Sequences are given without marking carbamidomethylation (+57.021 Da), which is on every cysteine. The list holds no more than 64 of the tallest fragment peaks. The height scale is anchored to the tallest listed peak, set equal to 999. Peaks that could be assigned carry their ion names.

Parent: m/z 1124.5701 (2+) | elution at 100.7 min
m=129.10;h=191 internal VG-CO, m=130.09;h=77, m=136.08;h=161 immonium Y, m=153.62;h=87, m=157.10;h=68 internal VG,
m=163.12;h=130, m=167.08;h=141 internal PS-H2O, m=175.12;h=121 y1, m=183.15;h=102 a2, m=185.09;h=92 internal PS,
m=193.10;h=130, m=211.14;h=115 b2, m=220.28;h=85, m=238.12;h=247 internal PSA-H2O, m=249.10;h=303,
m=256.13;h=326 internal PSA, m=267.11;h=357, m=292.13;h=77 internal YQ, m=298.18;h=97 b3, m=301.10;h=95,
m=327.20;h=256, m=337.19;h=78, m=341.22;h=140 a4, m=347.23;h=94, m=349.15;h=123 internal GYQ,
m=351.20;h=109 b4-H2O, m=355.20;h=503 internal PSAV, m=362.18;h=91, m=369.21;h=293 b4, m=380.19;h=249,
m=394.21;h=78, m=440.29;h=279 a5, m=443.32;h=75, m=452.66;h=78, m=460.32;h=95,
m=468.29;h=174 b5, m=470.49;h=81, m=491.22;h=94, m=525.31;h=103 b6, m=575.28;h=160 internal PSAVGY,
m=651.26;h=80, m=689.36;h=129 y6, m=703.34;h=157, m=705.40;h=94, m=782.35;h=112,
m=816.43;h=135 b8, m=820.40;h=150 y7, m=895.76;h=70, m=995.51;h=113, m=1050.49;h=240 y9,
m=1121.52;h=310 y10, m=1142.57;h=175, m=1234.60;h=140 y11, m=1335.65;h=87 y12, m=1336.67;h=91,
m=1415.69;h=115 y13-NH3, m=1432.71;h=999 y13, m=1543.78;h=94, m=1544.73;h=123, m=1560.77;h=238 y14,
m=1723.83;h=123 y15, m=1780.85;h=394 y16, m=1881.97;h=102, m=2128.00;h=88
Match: IPSAVGYQPTLATEMGSLQER, 0.99
Chemical formula: C97H158N26O33S | Explained intensity: 64% | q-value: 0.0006 | Measured neutral mass: 2247.126 Da | Order taken from the database: I1-P2, T13-E14, G16-E20

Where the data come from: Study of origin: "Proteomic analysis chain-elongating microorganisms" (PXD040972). Conditions of this sample: organism: Clostridium kluyveri-dominated enrichment culture; material: cell pellet; medium: mineral medium. Digested with trypsin. Fragment spectra were generated by HCD and measured on Q Exactive.